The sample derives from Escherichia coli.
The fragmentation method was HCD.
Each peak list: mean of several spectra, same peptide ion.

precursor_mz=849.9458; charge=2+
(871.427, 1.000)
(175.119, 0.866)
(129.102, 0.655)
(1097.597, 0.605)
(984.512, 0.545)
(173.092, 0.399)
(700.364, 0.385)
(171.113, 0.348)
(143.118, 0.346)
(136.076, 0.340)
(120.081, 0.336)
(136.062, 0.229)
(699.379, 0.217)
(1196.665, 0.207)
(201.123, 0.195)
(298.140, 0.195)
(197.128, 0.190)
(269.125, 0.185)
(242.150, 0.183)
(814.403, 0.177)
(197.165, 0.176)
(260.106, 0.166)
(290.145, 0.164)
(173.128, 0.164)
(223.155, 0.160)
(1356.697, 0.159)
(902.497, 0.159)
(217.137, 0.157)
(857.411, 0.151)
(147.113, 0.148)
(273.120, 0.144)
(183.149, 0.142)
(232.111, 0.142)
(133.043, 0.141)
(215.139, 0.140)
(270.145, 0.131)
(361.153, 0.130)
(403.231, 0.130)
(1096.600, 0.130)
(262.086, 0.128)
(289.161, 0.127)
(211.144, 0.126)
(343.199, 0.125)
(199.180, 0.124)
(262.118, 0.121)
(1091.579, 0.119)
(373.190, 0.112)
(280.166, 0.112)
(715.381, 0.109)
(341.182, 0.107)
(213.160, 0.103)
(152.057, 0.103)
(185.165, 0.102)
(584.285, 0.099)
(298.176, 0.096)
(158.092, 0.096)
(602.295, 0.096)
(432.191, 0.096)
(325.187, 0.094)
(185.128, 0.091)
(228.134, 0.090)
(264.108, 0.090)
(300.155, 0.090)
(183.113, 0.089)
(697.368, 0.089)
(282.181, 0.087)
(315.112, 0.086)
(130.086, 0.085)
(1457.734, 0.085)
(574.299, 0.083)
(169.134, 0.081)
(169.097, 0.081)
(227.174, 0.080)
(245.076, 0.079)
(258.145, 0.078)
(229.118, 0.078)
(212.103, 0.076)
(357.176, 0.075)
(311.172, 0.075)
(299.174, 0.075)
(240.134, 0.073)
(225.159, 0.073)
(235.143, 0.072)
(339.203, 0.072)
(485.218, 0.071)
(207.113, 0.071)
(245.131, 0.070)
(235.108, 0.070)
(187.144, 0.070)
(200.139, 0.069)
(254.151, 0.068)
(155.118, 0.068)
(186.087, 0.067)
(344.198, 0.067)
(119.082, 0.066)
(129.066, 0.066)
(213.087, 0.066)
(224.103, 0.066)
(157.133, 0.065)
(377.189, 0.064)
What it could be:
1) GIATC[Carbamidomethyl]VLLGNPAEIN[Deamidated]R [0.99]
Formula: C72H123N21O24S
Monoisotopic mass: 1697.8771 Da
Bond coverage: 12 of 15
Protein: Phosphate acetyltransferase (pta, P0A9M8)
Protein positions: 428-443
Protein's organism: Escherichia coli
Annotated peaks: imm C(cam) = 133.04; a2 = 143.12; y1-NH3 = 158.09; b2 = 171.11; y1 = 175.12; b3 = 242.15; int. GNP = 269.13; y2-NH3 = 273.12; y2 = 290.15; int. PAE = 298.14; b4-H2O = 325.19; b4 = 343.20; int. TC[Carbamidomethyl]V = 361.15; int. C[Carbamidomethyl]VL = 373.19; y3 = 403.23; int. ATC[Carbamidomethyl]V = 432.19; b5-H2O = 485.22; a6 = 574.30; b6-H2O = 584.29; b6 = 602.30; b7-H2O = 697.37; y6 = 700.36; b7 = 715.38; y7 = 814.40; y8 = 871.43; y9 = 984.51; y10 = 1097.60; y11 = 1196.67; y12 = 1356.70; y13 = 1457.73